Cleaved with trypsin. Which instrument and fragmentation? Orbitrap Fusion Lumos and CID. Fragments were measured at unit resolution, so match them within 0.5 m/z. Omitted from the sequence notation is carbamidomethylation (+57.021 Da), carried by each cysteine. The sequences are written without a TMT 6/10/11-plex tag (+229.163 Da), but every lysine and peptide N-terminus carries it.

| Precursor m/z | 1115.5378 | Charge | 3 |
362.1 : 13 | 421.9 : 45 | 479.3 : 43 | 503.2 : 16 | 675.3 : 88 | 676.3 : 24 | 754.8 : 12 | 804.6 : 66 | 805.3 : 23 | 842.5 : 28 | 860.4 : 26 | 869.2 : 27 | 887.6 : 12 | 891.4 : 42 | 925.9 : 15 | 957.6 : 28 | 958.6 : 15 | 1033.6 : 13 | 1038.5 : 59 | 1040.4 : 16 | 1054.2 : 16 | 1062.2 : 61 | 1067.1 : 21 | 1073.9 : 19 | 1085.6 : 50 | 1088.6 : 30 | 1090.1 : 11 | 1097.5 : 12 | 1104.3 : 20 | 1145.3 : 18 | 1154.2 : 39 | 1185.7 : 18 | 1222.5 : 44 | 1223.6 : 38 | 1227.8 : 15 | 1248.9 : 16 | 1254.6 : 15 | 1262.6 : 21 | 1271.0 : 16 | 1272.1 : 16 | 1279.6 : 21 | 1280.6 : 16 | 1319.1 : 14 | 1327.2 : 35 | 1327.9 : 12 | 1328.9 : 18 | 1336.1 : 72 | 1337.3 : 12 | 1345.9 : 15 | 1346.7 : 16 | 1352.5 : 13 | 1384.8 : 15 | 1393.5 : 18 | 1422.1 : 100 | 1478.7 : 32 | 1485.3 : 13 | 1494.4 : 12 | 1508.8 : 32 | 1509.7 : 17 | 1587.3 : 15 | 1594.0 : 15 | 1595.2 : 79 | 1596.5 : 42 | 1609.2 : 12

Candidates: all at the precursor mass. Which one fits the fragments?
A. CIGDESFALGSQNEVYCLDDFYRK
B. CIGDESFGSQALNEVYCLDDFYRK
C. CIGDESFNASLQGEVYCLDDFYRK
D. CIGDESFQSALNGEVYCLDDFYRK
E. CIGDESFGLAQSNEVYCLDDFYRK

Option A. b and y ions with a match: 28 for A, 24 for B, 24 for C, 23 for D and 26 for E.

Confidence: 0.99
Annotated peaks: y4++ at 421.9, y5++ at 479.3, b2+ at 503.2, b4+ at 675.3, b4+ isotope at 676.3, y9++ at 754.8, y4+ at 842.5, b14-H2O++ at 860.4, y11++ or b14++ at 869.2, b6+ at 891.4, y12++ at 925.9, y5+ at 957.6, y5+ isotope at 958.6, y14++ at 1033.6, b7+ at 1038.5, y15++ at 1062.2, y17-H2O++ at 1145.3, y17++ at 1154.2, y7+ or b19-H2O++ at 1185.7, b9+ at 1222.5, b9+ isotope at 1223.6, y18++ at 1227.8, b10+ at 1279.6, b10+ isotope at 1280.6, y20++ at 1336.1, y21++ at 1393.5, y22++ at 1422.1, b23++ at 1485.3, y9+ at 1508.8, y9+ isotope at 1509.7